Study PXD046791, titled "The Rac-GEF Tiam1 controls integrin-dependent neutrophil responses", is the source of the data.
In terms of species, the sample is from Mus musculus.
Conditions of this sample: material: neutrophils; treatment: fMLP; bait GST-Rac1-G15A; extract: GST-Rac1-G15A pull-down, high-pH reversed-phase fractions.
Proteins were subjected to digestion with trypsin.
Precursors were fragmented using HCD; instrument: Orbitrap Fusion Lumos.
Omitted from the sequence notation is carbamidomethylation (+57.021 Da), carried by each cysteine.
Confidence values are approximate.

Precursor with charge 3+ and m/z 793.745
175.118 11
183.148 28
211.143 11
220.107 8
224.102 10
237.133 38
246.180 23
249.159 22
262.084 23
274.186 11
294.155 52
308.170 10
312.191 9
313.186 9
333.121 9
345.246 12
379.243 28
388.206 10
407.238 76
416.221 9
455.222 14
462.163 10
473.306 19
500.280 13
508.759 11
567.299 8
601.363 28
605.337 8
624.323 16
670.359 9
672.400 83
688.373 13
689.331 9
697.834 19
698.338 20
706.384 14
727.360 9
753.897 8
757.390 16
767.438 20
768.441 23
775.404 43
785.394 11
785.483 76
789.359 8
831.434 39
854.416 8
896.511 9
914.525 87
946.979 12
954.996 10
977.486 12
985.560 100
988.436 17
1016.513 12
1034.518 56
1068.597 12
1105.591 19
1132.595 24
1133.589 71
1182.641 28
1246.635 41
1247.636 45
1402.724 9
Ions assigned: internal LP-CO at 183.148; internal LP at 211.143; b2+ at 237.133; y2+ at 246.180; internal NM(+15.99) at 262.084; b3+ at 294.155; internal HGL at 308.170; internal LPT at 312.191; internal LAQ at 313.186; internal NM(+15.99)A at 333.121; y3+ at 345.246; a4+ at 379.243; b8-H2O++ at 388.206; b4+ at 407.238; internal PSGVN at 455.222; internal NM(+15.99)AE at 462.163; y4+ at 473.306; b11-H2O++ at 508.759; b12++ at 567.299; y5+ at 601.363; b6+ at 605.337; b13++ at 624.323; y6+ at 672.400; b7-H2O+ at 688.373; b14++ at 697.834; b14++ M+1 at 698.338; b7+ at 706.384; b8-H2O+ at 775.404; y15-NH3++ at 785.394; y7+ at 785.483; b16-NH3++ at 789.359; b17++ at 854.416; y8-H2O+ at 896.511; y8+ at 914.525; y9+ at 985.560; b11-H2O+ at 1016.513; b11+ at 1034.518; y10-CH4SO+ at 1068.597; a12+ at 1105.591; y10+ at 1132.595; b12+ at 1133.589; y11-CH4SO+ at 1182.641; y11+ at 1246.635; b13+ at 1247.636; y13+ at 1402.724
Best candidate: VHGLPTTSPSGVNM(+15.99)AELAQQVVK (very strong, 99%)
Molecular formula: C102H171N29O34S
Intensity explained: 82%
Bonds covered: 17 of 22
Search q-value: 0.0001
From protein: Transcription factor EB (Tfeb, Q9R210)
Protein's organism: Mus musculus
Precursor neutral mass: 2378.213 Da